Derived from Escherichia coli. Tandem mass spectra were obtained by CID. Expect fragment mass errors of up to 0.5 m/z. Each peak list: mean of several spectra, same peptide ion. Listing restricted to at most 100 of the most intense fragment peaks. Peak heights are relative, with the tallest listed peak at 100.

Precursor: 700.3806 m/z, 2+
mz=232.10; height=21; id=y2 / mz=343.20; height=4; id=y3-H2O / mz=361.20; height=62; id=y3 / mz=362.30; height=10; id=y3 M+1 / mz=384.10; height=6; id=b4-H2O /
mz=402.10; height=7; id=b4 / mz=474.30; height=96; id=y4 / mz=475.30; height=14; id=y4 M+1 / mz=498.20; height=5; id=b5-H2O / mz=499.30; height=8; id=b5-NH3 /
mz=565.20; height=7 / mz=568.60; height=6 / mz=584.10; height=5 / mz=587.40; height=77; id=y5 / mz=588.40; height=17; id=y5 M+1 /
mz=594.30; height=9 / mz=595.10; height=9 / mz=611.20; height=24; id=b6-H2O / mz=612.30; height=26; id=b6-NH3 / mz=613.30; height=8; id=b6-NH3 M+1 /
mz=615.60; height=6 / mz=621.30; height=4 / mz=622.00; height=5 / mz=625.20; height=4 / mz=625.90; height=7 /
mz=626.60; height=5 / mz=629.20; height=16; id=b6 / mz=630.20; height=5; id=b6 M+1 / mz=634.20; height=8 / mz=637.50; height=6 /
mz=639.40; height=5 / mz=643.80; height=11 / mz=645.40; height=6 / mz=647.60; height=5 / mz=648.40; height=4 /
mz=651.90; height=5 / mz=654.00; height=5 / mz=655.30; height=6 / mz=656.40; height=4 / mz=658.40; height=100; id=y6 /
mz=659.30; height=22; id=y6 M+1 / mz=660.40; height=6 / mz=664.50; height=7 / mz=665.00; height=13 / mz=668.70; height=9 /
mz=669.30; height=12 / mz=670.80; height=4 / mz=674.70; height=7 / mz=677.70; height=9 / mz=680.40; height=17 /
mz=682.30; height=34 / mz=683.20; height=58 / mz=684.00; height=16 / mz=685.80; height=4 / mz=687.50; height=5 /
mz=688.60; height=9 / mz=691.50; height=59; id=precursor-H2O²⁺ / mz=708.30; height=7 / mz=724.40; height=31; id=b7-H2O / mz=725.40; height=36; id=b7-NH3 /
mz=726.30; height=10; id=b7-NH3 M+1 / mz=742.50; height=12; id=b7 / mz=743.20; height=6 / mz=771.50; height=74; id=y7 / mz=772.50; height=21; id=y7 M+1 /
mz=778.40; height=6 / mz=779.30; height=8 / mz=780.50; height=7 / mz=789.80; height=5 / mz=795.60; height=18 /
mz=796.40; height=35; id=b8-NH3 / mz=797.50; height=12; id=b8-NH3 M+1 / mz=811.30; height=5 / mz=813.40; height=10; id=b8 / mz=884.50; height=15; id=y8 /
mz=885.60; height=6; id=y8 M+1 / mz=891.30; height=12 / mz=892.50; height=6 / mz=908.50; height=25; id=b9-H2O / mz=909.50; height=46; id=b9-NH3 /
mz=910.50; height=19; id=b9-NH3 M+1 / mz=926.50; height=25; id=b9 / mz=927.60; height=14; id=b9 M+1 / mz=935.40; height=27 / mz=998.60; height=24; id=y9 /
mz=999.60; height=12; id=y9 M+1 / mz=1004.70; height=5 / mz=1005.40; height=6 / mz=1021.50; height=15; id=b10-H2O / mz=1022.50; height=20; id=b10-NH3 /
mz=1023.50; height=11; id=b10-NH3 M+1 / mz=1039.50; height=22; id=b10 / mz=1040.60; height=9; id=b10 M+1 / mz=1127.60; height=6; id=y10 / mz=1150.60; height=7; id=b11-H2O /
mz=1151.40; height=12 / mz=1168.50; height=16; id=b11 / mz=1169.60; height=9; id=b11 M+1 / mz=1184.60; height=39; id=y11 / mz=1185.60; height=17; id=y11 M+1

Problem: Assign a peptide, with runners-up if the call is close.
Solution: NTGENLLALLEGR
Conf.: 99%

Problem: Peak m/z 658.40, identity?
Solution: m/z 658.40, ion y6, the last 6 residues (ALLEGR), charge 1+.